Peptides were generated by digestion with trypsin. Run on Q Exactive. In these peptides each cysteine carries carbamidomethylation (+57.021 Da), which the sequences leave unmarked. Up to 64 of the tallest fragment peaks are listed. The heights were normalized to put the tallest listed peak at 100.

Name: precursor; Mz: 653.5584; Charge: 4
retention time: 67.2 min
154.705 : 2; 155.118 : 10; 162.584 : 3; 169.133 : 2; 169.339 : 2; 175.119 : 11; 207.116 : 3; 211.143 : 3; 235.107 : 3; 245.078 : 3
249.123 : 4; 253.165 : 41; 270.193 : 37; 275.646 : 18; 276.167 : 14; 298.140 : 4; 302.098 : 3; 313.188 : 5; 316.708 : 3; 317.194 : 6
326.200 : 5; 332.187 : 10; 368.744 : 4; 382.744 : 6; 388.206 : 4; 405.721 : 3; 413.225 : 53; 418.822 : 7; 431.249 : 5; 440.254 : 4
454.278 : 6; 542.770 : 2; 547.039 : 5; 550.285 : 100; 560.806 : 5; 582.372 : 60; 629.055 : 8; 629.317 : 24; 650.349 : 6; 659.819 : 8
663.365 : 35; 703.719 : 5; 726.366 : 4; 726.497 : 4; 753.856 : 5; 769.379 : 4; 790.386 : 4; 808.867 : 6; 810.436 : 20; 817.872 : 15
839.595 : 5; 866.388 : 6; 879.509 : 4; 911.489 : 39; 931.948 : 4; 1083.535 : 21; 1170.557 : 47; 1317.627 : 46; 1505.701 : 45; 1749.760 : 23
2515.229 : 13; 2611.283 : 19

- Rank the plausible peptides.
    LRPSKS[+79.9663]IDEGMFSGDTFIHHTR	0.95

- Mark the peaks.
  [(175.12, "y1"), (276.17, "y2"), (413.23, "y3"), (207.12, "y3 2+"), (550.29, "y4"), (275.65, "y4 2+"), (663.37, "y5"), (332.19, "y5 2+"), (810.44, "y6"), (405.72, "y6 2+"), (911.49, "y7"), (1083.54, "y9"), (1170.56, "y10"), (1317.63, "y11"), (1505.70, "y13"), (817.87, "y14 2+"), (1749.76, "y15"), (270.19, "b2"), (454.28, "b4"), (582.37, "b5"), (808.87, "y14-H2O 2+"), (866.39, "y15-H2O 2+"), (253.17, "b2-NH3"), (326.20, "b6-H3PO4 2+"), (382.74, "b7-H3PO4 2+"), (879.51, "b8-H3PO4"), (440.25, "b8-H3PO4 2+"), (235.11, "int(FS)"), (245.08, "int(DE)"), (249.12, "int(TF)"), (302.10, "int(DEG)"), (313.19, "int(PSK)"), (388.21, "int(IHH)")]

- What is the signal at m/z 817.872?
  m/z 817.872 is due to y14 2+, that is, the last 14 residues (EGMFSGDTFIHHTR), charge 2+.

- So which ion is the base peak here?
  The peak at m/z 550.285 belongs to y4, i.e. the last 4 residues (HHTR), charge 1+.

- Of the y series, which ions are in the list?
  y1, y2, y3, y4, y5, y6, y7, y9, y10, y11, y13, y14 and y15.

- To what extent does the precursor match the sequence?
  Calculated m/z: 653.5585; error: -0.2 ppm.